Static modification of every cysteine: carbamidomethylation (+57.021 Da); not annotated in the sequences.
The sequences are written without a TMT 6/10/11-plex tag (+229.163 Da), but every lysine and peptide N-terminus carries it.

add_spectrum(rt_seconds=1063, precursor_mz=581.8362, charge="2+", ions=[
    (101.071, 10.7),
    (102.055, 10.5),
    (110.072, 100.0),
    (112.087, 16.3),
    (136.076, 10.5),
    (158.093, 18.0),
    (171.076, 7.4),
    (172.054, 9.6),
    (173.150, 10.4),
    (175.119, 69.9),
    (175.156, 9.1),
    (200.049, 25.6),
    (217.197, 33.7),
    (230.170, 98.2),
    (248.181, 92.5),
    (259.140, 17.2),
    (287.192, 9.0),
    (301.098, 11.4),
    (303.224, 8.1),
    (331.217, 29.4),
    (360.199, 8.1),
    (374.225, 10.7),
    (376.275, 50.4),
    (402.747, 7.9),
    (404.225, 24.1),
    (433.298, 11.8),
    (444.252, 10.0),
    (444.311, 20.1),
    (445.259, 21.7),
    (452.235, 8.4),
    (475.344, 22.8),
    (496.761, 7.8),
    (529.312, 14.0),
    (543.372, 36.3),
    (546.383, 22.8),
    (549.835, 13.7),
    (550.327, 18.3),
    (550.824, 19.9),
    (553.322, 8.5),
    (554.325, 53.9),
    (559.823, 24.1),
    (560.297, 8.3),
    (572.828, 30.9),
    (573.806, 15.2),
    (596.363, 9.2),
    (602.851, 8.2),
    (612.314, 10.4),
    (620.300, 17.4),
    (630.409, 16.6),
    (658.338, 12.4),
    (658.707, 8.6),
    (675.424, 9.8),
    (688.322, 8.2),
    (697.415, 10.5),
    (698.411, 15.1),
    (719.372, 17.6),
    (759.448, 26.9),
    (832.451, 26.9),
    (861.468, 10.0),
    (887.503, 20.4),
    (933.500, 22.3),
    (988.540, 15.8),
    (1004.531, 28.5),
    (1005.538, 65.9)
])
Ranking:
1. TLVSEQTR | 99%
Error: +1.9 ppm
Matched intensity: 36%
Neutral mass: 1161.658 Da
Specificity: one end was not made by the enzyme
Order taken from the database: none
Interpreted peaks: 230.170 whole tag, 175.119 y1, 543.372 b3, 572.828 parent-H2O(2+), 331.217 b1, 759.448 b5, 832.451 y7, 404.225 y3, 887.503 b6, 158.093 y1-NH3, 719.372 y6, 620.300 y5, 259.140 y2-NH3, 630.409 b4, 112.087 R-NH3 immonium, 988.540 b7, 101.071 Q immonium, 102.055 E immonium, 303.224 a1

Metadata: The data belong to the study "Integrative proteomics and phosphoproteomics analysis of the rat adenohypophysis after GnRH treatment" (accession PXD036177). Species sampled: Rattus norvegicus. Experimental condition: material: adenohypophysis; multiplexed conditions: negative control and GnRH (gonadorelin) treated. The peptides come from proteins digested with trypsin. The mass spectrometer used was Q Exactive HF, with HCD as the fragmentation method.